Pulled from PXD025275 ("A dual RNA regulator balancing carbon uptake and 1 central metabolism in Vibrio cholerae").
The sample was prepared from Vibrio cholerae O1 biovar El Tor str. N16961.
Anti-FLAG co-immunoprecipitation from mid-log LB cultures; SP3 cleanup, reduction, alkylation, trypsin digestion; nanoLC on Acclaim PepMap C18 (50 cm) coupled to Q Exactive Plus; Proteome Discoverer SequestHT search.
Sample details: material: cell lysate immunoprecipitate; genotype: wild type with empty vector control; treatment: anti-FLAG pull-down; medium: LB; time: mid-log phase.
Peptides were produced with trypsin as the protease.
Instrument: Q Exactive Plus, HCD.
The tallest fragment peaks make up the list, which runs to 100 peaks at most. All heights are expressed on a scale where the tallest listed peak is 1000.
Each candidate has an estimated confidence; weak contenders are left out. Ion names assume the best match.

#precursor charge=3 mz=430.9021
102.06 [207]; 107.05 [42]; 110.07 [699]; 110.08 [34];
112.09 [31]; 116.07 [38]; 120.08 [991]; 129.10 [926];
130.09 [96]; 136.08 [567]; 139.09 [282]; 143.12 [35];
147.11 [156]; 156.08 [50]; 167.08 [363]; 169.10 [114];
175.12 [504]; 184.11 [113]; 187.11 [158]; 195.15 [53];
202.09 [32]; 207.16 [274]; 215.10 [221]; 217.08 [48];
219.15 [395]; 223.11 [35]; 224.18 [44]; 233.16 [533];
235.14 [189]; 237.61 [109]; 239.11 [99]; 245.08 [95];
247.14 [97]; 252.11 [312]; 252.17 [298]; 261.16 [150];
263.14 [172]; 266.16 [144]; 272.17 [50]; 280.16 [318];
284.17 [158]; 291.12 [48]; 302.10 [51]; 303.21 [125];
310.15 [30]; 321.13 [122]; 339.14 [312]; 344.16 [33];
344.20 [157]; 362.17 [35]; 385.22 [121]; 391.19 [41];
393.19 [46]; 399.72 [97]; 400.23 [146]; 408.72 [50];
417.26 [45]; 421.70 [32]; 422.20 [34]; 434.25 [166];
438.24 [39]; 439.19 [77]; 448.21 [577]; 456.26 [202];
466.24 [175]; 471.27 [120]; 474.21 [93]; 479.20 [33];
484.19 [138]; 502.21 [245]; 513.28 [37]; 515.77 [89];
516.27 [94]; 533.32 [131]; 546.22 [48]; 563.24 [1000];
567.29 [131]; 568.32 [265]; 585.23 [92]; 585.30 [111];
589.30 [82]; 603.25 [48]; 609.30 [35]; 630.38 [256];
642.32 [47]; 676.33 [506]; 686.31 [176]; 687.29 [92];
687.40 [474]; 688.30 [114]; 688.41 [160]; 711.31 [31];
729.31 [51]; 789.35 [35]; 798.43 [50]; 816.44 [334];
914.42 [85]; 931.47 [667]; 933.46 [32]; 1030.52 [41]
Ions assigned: F immonium = 120.08, y8 = 931.47, a2 = 233.16, y1 = 175.12, y6 = 687.40, y7 = 816.44, y5 = 630.38, E immonium = 102.06, y8^2 = 466.24, y3 = 434.25, y6^2 = 344.20, b2 = 261.16, y4 = 533.32, y2 = 303.21, y7-18^2 = 399.72, y9^2 isotope = 516.27, y9^2 = 515.77, y10^2 = 589.30, int. DEG = 302.10, y7-18 = 798.43, y7^2 = 408.72, int. FVD = 362.17, R-17 immonium = 112.09
Peptide call: IFVDEGPVMKR
Estimated confidence: very high
Theoretical neutral mass: 1289.6802 Da; Precursor error: +3.3 ppm; Share of listed intensity explained: 30%; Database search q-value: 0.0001; From protein: Large ribosomal subunit protein uL22 (rplV, Q9KNY9); Position in protein: 74-84; Organism: Vibrio cholerae; Residues whose order the peaks leave open: none